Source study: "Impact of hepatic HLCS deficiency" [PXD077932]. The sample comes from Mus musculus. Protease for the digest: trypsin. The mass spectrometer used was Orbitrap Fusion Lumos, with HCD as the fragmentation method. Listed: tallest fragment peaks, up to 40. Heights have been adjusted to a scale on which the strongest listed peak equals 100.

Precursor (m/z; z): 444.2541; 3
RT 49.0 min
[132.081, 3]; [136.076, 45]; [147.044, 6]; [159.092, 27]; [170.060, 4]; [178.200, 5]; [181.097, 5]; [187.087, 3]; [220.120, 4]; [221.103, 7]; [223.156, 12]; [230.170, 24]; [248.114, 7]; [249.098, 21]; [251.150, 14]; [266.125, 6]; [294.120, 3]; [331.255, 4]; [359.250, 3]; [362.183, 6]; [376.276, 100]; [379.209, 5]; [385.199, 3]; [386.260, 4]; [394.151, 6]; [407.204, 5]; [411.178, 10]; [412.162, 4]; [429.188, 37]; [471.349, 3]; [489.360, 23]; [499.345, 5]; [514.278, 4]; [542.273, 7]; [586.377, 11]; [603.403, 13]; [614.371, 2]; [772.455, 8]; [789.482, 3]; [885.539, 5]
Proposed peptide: YQHLWNIK[+229.1629]
ID confidence: 99%
Molecular formula: C61[13C]4H96N15[15N]O14
Monoisotopic mass: 1329.7396 Da
Protein's organism: Mus musculus
Observed mass: 1329.740 Da
Order taken from the database: Y1-H3
Explained peaks: 376.276 [y1], 489.360 [y2], 603.403 [y3], 789.482 [y4], 429.188 [b3], 542.273 [b4], 359.250 [y1-NH3], 471.349 [y2-H2O], 586.377 [y3-NH3], 772.455 [y4-NH3], 885.539 [y5-NH3], 411.178 [b3-H2O], 412.162 [b3-NH3], 514.278 [a4], 223.156 [int(HL-CO)], 251.150 [int(HL)], 266.125 [int(QH)], 379.209 [int(QHL)], 136.076 [Y immonium], 159.092 [W immonium], 230.170 [tag ion]